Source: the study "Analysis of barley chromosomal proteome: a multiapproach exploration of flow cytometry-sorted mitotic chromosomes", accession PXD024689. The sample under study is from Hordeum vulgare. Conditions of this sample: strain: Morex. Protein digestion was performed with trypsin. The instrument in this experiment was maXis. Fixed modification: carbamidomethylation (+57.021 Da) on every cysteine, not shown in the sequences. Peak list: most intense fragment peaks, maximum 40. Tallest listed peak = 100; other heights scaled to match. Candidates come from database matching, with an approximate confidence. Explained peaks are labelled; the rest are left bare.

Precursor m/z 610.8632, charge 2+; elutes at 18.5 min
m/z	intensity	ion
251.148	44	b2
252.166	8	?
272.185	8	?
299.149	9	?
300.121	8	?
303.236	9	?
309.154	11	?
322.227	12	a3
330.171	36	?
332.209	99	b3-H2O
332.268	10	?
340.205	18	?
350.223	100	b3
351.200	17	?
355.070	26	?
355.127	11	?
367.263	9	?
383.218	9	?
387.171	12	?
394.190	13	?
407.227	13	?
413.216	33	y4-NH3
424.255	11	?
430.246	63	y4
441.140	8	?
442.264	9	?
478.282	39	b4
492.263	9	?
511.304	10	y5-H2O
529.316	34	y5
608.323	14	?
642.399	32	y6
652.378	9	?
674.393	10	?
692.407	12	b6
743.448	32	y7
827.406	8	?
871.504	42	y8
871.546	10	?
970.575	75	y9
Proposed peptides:
- HLVQTIVPGTR	0.99
Chemical formula: C54H93N17O15; Calculated mass: 1219.7037 Da; Precursor error: +6.7 ppm; Bonds covered: 6 of 10; From protein: DNA replication licensing factor MCM5 (LOC123402556, A0A8I6Y5P6); Protein positions: 250-260; Measured neutral mass: 1219.712 Da; Order not shown by the fragments: H1-L2, P8-R11